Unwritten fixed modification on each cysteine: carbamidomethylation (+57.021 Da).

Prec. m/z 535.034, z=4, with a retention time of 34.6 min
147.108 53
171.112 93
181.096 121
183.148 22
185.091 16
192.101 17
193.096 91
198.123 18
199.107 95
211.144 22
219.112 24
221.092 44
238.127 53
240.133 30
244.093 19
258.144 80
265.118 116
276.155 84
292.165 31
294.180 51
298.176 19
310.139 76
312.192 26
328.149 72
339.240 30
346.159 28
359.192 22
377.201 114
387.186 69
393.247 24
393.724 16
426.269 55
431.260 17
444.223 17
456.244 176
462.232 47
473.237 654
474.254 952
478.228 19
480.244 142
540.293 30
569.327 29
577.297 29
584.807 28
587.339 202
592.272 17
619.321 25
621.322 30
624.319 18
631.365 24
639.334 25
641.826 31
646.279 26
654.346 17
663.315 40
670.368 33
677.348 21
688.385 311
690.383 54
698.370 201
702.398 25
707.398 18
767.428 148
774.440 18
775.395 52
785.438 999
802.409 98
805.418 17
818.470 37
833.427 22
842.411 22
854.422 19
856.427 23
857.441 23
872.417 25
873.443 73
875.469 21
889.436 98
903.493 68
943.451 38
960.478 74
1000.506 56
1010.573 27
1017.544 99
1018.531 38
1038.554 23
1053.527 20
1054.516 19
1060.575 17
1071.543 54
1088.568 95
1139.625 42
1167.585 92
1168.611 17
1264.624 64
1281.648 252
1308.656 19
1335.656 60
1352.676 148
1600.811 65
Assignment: TYKSPLKGYENAPTLPTEK (99%)
Mods: none
Formula: C97H153N23O31
Monoisotopic mass: 2136.1103 Da
Cleavages seen: 14 of 18
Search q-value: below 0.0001
Protein's organism: Sordaria macrospora
Neutral mass: 2136.107 Da
Order taken from the database: K3-S4, G8-Y9, E10-N11, E18-K19
Peak identities:
171.112,int. PT-CO
181.096,int. PT-H2O
183.148,int. PL-CO
185.091,int. SP
193.096,int. GY-CO
199.107,int. PT
211.144,int. PL
221.092,int. GY
244.093,int. EN
258.144,y2-H2O
265.118,b2
276.155,y2
292.165,int. YK
294.180,int. PTL-H2O
298.176,int. SPL
310.139,int. PTE-H2O
312.192,int. PTL
328.149,int. PTE
339.240,int. PLK
359.192,y3-H2O
377.201,y3
426.269,int. KSPL
456.244,y4-H2O
462.232,b4-H2O
474.254,y4
478.228,int. KGYE
480.244,b4
569.327,y5-H2O
577.297,b5
587.339,y5
621.322,b17³⁺
639.334,int. PTLPTE
670.368,y6-H2O
688.385,y6
690.383,b6
767.428,y7-H2O
785.438,y7
818.470,b7
1018.531,y18²⁺
1038.554,b9
1264.624,b11-NH3
1281.648,b11
1335.656,b12-NH3
1352.676,b12

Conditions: The sample derives from Sordaria macrospora. Enzyme: trypsin.